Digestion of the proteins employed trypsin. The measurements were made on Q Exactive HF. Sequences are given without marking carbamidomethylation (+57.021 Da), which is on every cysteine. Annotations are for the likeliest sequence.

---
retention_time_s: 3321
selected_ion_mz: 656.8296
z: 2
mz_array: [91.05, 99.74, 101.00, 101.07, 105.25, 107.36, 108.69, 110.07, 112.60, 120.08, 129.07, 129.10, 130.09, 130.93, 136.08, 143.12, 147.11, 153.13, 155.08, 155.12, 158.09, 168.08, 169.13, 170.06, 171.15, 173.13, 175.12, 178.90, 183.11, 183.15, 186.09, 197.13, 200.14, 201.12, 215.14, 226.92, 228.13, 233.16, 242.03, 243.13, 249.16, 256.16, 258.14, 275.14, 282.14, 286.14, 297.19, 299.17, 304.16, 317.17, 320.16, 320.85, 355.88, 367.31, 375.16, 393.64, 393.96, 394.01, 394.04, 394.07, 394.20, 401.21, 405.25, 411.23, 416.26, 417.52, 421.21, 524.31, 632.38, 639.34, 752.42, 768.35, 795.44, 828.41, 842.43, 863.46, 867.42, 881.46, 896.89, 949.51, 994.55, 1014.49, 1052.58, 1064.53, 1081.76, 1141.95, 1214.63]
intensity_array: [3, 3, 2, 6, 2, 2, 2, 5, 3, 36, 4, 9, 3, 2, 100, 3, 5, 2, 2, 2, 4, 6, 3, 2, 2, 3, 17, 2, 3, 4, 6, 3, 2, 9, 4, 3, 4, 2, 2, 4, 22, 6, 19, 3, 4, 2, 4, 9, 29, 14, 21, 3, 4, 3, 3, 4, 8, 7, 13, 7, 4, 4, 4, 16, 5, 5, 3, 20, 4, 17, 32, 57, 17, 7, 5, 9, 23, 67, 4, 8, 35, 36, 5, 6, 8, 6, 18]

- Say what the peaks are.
  175.12: y1+ +R, 304.16: y2+ +E, 768.35: y6+, 867.42: y7+ +V, 1014.49: y8+ +F, 186.09: b2+ +QG, 299.17: b3+ +L, 168.08: b2-H2O+, 282.14: b3-NH3+, 101.07: a1+, 158.09: a2+, 120.08: imm F, 136.08: imm Y

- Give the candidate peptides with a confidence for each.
  1) QGLFVSYVDER - confident, 99%

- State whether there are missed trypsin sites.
  No missed sites.

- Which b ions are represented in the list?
  b2 and b3.